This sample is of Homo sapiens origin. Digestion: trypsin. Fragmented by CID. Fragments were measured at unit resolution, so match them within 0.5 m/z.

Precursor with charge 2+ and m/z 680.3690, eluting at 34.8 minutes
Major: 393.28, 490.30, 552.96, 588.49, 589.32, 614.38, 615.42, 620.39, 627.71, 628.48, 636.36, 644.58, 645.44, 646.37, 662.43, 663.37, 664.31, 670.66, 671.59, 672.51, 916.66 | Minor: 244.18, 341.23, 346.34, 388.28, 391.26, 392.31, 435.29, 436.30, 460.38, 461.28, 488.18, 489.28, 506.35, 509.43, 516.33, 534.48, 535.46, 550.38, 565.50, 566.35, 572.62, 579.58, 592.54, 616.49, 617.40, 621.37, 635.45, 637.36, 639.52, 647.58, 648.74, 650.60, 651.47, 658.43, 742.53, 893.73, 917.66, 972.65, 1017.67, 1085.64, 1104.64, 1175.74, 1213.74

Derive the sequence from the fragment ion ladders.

Given a precursor m/z of 680.3690 and a charge of 2+, the neutral mass equals 1358.723 Da.

y fragments, read from the C-terminus, starting with one water and one proton (19.018):
y ion 388.28: +369.26 = a stretch of undetermined residues
y ion 614.38: +226.10 = tentatively E + P, or L/I + L/I, order unknown
y ion 742.53: +128.15 = K/Q
y ion 916.66: +174.13 = tentatively S + S
y ion 1017.67: +101.01 = T
y ion 1104.64: +86.97 = S
y ion 1175.74: +71.10 = A
Whole peptide (MH+) minus the last y ion: 183.99 = tentatively A + L/I, or P + S, order unknown

b ladder, read from the N-terminal end, beginning with a proton (1.007):
b ion 972.65: +971.64 = a stretch of undetermined residues
b ion 1085.64: +112.99 = L/I
b ion 1213.74: +128.10 = K/Q
Last b -> MH+ - H2O (whole peptide): 127.98 = K/Q

Result: <gap 183.99>AST<gap 174.13>(K/Q)<gap 226.10>L(K/Q)(K/Q), incomplete where a mass is shown. Each L may be isoleucine.

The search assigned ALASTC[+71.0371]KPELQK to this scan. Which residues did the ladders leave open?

- AL: calculated 184.121, observed 183.99
- C[+71.0371]: calculated 174.046, observed 174.13
- PE: calculated 226.095, observed 226.10
Whole peptide: calculated 1358.723 Da, measured 1358.723.

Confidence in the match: probable
Peak assignments:
| m/z | ion |
|---|---|
| 671.59 | precursor-H2O^2+ |
| 588.49 | y(10)^2+ |
| 614.38 | y(5) |
| 552.96 | y(9)^2+ |
| 916.66 | y(7) |
| 917.66 | y(7) iso1 |
| 742.53 | y(6) |
| 1085.64 | b(10) |
| 1104.64 | y(9) |
| 1017.67 | y(8) |
| 1213.74 | b(11) |
| 509.43 | y(8)^2+ |
| 1175.74 | y(10) |
| 972.65 | b(9) |
| 388.28 | y(3) |